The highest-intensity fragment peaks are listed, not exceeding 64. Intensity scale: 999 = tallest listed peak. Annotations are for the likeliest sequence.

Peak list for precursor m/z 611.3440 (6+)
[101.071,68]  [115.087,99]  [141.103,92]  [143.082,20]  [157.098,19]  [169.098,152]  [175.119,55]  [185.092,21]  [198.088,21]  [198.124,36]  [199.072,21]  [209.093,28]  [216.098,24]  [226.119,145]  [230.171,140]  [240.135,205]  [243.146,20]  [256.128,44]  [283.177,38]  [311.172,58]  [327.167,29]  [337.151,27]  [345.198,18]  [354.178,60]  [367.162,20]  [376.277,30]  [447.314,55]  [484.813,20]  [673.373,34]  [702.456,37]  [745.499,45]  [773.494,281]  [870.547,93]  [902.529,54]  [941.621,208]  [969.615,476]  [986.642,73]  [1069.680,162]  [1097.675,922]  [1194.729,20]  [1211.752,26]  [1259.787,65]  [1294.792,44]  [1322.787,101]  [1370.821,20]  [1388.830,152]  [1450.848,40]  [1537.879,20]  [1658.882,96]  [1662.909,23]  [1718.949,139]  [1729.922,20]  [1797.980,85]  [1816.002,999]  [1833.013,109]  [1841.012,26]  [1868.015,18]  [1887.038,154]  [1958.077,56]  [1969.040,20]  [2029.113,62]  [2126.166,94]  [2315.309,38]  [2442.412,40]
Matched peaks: 1816.002 = y13+, 1097.675 = b6+, 969.615 = b5+, 773.494 = b3+, 941.621 = a5+, 240.135 = int(PAA), 1069.680 = a6+, 1887.038 = y14+, 169.098 = int(AP), 1388.830 = y8+, 226.119 = int(QP), 230.171 = whole tag, 1718.949 = y12+, 1322.787 = b8+, 115.087 = int(AA-CO), 2126.166 = y17+, 870.547 = b4+, 141.103 = int(AP-CO), 1797.980 = y13-H2O+, 101.071 = immonium Q, 1259.787 = y7+, 2029.113 = y16+, 354.178 = int(QPQ), 311.172 = int(PAAA), 1958.077 = y15+, 175.119 = y1+, 902.529 = y6+, 745.499 = a3+, 256.128 = int(SPA), 1294.792 = a8+, 1450.848 = b9+, 702.456 = b2+, 198.124 = int(QP-CO), 327.167 = int(SPAA), 216.098 = int(QS), 185.092 = int(SP), 198.088 = int(QS-H2O), 1194.729 = b7+, 143.082 = int(AA), 1537.879 = b10+, 1370.821 = y8-H2O+, 157.098 = int(SP-CO), 345.198 = b1+
Sequences that fit:
  [TMT6plex]-DK[TMT6plex]APVQPQQSPAAAPGGTDEK[TMT6plex]PSGK[TMT6plex]ER - very high, 99%
PTMs: a TMT 6/10/11-plex tag on the N-terminus, a TMT 6/10/11-plex tag on K2, a TMT 6/10/11-plex tag on K21 and a TMT 6/10/11-plex tag on K25
Theoretical neutral mass: 3662.0199 Da
Matched intensity: 88%
Backbone bonds with an ion: 19 of 26
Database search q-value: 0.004
Protein match: 26S proteasome non-ATPase regulatory subunit 2 (PSMD2, Q13200)
Taxon: Homo sapiens
Precursor neutral mass: 3662.020 Da

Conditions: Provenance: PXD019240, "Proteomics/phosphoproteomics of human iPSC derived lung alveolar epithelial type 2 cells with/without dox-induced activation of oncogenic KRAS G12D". The biological material was derived from Homo sapiens. Conditions of this sample: strain: iPSC line with NKX2-1 GFP and SFTPC tdTomato reporters; material: iPSC-derived alveolar epithelial type 2 cells; genotype: doxycycline-inducible KRAS G12D in AAVS1; extract: whole proteome; tmt mix: doxycycline vs vehicle. Proteins were cut into peptides with trypsin. Instrument | Q Exactive HF-X. These are deconvoluted peaks, so an ion of higher charge, the precursor included, can appear at its 1+ m/z.